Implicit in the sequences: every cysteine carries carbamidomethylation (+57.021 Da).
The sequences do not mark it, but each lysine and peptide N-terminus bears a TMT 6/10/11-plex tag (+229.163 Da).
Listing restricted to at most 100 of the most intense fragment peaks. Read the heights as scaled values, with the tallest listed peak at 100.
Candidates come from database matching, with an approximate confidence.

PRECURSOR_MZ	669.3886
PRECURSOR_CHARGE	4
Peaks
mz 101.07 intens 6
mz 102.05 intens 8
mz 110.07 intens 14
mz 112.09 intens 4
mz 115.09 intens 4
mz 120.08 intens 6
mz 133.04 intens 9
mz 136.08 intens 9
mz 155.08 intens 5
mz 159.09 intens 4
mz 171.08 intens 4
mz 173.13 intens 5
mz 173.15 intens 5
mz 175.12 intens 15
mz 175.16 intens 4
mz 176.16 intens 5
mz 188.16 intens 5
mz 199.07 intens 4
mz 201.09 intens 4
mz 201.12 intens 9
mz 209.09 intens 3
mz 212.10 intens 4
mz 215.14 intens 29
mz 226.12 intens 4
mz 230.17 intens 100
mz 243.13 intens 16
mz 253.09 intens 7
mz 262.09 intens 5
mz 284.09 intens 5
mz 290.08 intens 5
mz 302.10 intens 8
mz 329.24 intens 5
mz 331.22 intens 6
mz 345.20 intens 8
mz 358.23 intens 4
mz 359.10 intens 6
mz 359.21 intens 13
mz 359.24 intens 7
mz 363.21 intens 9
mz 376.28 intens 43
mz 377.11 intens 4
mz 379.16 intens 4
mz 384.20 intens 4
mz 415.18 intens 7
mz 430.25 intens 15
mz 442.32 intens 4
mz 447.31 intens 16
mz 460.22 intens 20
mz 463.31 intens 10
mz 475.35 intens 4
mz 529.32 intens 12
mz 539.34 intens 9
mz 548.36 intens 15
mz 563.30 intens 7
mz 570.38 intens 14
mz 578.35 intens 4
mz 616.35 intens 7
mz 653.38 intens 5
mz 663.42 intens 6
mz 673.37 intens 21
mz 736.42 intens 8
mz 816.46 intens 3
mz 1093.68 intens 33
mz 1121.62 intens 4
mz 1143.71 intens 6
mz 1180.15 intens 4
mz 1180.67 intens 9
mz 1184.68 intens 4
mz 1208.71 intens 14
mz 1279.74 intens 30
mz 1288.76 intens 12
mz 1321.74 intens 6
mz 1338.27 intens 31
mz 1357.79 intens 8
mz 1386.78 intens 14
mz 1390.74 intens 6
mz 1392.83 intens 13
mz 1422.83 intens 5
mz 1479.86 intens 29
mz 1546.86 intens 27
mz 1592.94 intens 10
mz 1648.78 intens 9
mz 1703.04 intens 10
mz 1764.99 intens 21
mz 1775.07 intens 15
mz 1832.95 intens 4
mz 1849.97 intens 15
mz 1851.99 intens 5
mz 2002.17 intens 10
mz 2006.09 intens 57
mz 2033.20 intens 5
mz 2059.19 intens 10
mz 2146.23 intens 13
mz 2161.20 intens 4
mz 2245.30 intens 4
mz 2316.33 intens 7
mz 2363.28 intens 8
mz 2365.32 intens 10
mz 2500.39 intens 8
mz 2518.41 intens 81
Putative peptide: EAVSGPMAGKPFRPQSLSK [very strong, 99%]
Molecular formula: C111[13C]12H203N28[15N]3O32S; Calculated mass: 2673.5245 Da; Mass error: +0.3 ppm; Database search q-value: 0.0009; Taxon: Homo sapiens; Neutral mass: 2673.525 Da; Order not fixed by the main ion series: P6-A8, G9-K10, P11-Q15, S16-L17
Fragment annotation: 101.07 = Q immonium, 102.05 = E immonium, 112.09 = R-NH3 immonium, 120.08 = F immonium, 230.17 = tag ion, 331.22 = a1, 359.21 = b1, 376.28 = y1, 430.25 = b2, 463.31 = y2, 529.32 = b3, 616.35 = b4, 663.42 = y4, 673.37 = b5, 1288.76 = y9, 1386.78 = b10, 1703.04 = y11, 2002.17 = y14, 2059.19 = y15, 2146.23 = y16, 2245.30 = y17, 2316.33 = y18

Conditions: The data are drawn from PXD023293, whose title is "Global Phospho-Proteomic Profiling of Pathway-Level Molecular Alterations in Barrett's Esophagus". The biological material was derived from Homo sapiens. The sample: material: esophageal biopsy; multiplexed: Barrett's esophagus, paired adjacent normal and non-Barrett's control biopsies. Digest: trypsin. Measurements were performed with Q Exactive HF-X as the instrument. Peaks come from MaxQuant's processed lists, in which most multiply charged fragments are given as 1+.